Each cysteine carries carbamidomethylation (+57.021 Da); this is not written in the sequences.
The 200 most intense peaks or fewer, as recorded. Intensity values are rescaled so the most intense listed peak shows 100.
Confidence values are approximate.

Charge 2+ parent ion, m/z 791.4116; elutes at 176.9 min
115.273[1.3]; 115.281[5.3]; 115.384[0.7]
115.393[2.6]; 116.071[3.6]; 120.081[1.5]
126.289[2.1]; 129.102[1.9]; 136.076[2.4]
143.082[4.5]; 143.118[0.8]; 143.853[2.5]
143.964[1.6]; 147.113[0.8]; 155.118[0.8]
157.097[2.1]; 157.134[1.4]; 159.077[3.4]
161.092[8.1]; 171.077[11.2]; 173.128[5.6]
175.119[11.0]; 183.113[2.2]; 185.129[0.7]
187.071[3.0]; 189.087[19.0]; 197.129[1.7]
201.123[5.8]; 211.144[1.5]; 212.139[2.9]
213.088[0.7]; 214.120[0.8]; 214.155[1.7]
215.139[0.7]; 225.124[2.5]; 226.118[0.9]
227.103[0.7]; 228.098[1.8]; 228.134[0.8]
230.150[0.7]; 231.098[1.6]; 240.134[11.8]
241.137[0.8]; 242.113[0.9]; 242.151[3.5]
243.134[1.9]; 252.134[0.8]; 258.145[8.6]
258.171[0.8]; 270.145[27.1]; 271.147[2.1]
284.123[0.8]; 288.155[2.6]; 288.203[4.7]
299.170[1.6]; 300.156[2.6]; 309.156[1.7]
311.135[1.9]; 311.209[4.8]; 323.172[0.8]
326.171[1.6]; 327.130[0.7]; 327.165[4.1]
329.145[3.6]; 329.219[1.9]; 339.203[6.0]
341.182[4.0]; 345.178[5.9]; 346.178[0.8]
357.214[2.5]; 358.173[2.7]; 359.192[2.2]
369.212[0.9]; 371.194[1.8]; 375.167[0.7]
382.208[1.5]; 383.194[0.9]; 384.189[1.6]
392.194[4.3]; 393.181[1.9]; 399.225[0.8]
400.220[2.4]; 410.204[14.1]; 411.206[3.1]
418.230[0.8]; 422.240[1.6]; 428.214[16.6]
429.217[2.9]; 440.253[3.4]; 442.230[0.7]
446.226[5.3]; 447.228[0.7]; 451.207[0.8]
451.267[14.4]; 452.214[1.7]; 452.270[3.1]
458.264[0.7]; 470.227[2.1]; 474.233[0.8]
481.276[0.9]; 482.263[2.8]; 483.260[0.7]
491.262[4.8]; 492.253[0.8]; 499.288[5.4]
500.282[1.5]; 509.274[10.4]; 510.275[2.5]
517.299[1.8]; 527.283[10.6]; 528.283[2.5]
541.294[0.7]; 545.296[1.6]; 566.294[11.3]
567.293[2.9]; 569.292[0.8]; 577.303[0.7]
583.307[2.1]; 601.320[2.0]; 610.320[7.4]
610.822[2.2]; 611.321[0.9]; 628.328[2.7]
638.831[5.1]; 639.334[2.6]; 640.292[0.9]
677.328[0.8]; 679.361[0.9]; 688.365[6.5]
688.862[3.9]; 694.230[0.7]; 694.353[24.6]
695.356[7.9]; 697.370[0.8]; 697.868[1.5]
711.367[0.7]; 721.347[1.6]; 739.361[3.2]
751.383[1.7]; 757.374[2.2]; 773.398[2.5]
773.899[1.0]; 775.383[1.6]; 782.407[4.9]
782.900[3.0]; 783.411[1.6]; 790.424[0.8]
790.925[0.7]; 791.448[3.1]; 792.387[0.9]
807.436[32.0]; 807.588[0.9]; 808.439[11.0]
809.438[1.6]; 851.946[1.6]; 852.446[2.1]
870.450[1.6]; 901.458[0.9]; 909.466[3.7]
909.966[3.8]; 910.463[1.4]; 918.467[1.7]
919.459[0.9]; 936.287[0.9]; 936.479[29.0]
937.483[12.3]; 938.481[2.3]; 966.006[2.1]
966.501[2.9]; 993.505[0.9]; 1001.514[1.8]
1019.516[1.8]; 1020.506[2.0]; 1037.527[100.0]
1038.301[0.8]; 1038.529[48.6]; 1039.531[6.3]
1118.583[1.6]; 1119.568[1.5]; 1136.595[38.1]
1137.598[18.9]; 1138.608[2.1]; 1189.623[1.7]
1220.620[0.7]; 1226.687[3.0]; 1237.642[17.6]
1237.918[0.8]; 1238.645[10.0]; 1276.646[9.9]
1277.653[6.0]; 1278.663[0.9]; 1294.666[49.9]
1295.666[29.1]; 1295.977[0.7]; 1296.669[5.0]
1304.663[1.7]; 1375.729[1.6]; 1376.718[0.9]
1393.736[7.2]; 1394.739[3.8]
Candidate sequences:
* STVGTVTEIQDYLR - 99%
Mods: none | Theoretical neutral mass: 1580.8046 Da | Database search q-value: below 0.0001 | Order not shown by the fragments: S1-T2
Ions assigned: 129.102: int. VG-CO | 136.076: Y immonium | 157.097: int. VG | 159.077: int. GT | 161.092: a2 | 171.077: b2-H2O | 173.128: int. TV-CO | 175.119: y1 | 183.113: int. TV-H2O | 189.087: b2 | 201.123: int. TV | 213.088: int. TE-H2O | 214.155: int. IQ-CO | 215.139: int. EI-CO | 225.124: int. EI-H2O | 231.098: int. TE | 240.134: int. TVG-H2O | 241.137: int. TVG-H2O M+1 | 242.151: int. IQ | 243.134: int. EI | 258.145: int. TVG | 270.145: b3-H2O | 271.147: b3-H2O M+1 | 288.155: b3 | 288.203: y2 | 327.165: b4-H2O | 345.178: b4 | 346.178: b4 M+1 | 357.214: int. VGTV | 359.192: int. TVGT | 371.194: int. EIQ | 418.230: a5 | 428.214: b5-H2O | 429.217: b5-H2O M+1 | 446.226: b5 | 447.228: b5 M+1 | 451.267: y3 | 452.270: y3 M+1 | 517.299: a6 | 527.283: b6-H2O | 528.283: b6-H2O M+1 | 545.296: b6 | 566.294: y4 | 567.293: y4 M+1 | 610.320: y10-H2O 2+ | 610.822: y10-H2O 2+ M+1 | 611.321: y10-H2O 2+ M+2 | 628.328: b7-H2O | 638.831: y11-H2O 2+ | 639.334: y11-H2O 2+ M+1 | 677.328: y5-NH3 | 688.365: y12-H2O 2+ | 688.862: y12-H2O 2+ M+1 | 694.353: y5 | 695.356: y5 M+1 | 697.370: y12 2+ | 757.374: b8-H2O | 775.383: b8 | 782.407: prec-H2O 2+ | 807.436: y6 | 808.439: y6 M+1 | 809.438: y6 M+2 | 870.450: b9-H2O | 918.467: y7-H2O | 919.459: y7-NH3 | 936.479: y7 | 937.483: y7 M+1 | 938.481: y7 M+2 | 1019.516: y8-H2O | 1020.506: y8-NH3 | 1037.527: y8 | 1038.529: y8 M+1 | 1039.531: y8 M+2 | 1118.583: y9-H2O | 1119.568: y9-NH3 | 1136.595: y9 | 1137.598: y9 M+1 | 1138.608: y9 M+2 | 1220.620: y10-NH3 | 1237.642: y10 | 1238.645: y10 M+1 | 1276.646: y11-H2O | 1277.653: y11-H2O M+1 | 1278.663: y11-H2O M+2 | 1294.666: y11 | 1295.666: y11 M+1 | 1296.669: y11 M+2 | 1375.729: y12-H2O | 1393.736: y12 | 1394.739: y12 M+1

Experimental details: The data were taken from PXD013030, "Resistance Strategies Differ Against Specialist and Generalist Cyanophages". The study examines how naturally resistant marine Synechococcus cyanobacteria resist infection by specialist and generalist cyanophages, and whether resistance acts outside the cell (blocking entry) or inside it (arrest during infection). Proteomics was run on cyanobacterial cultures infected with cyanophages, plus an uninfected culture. Experimental condition: organism: Synechococcus; treatment: cyanophage infection. The proteins underwent trypsin digestion. Instrument and fragmentation method: Q Exactive, HCD.